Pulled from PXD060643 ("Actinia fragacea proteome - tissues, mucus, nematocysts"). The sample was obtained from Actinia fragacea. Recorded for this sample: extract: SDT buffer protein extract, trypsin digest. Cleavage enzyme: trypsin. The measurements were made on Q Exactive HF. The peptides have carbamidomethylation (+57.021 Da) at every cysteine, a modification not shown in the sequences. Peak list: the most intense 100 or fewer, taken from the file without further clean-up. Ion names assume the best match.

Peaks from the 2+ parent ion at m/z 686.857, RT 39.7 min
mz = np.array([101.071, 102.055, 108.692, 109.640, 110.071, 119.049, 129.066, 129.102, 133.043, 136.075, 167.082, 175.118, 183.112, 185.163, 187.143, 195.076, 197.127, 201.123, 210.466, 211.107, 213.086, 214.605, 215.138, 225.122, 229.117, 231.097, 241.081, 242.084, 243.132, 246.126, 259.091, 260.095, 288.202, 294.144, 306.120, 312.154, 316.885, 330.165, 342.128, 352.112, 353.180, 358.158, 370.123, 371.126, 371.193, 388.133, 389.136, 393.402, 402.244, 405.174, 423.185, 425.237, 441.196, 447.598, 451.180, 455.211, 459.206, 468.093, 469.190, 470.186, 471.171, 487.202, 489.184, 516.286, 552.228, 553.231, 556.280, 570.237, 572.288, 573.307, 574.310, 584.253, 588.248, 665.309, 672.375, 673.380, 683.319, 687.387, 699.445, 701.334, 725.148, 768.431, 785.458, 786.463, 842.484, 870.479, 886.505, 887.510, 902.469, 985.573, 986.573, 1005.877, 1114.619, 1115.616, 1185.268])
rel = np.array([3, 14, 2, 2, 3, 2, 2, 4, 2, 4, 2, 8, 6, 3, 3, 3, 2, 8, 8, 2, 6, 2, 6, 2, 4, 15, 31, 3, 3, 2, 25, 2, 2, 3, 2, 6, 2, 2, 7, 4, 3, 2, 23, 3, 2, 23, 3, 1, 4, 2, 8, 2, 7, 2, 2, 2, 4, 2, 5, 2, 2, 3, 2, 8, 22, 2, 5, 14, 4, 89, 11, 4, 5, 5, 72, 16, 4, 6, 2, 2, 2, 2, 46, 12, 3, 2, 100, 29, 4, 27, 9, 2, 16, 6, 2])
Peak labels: 175.12 y1, 288.20 y2, 402.24 y3, 516.29 y4, 573.31 y5, 672.38 y6, 785.46 y7, 886.51 y8, 985.57 y9, 1114.62 y10, 259.09 b2, 388.13 b3, 487.20 b4, 588.25 b5, 701.33 b6, 556.28 y5-NH3, 768.43 y7-NH3, 241.08 b2-H2O, 370.12 b3-H2O, 469.19 b4-H2O, 570.24 b5-H2O, 683.32 b6-H2O, 102.06 a1, 231.10 a2, 459.21 a4, 183.11 internal-VT-H2O, 187.14 internal-TL-CO, 197.13 internal-TL-H2O, 201.12 internal-VT, 211.11 internal-EV-H2O, 215.14 internal-TL, 229.12 internal-EV, 312.15 internal-EVT-H2O, 330.17 internal-EVT, 358.16 internal-EEV, 242.08 b2-H2O isotope, 260.10 b2 isotope, 371.13 b3-H2O isotope, 389.14 b3 isotope, 574.31 y5 isotope, 673.38 y6 isotope, 786.46 y7 isotope, 887.51 y8 isotope, 986.57 y9 isotope, 1115.62 y10 isotope
Putative peptide: EEEVTLVGNNLR
Certainty: confident, 99%
PTMs: none
Elemental formula: C57H97N17O22
Calculated mass: 1371.6994 Da
Share of listed intensity explained: 80%
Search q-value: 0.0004
Source protein: Tropomyosin-like (LOC116303629, A0A6P8IPS3)
Location: 152-163
Neutral mass: 1371.699 Da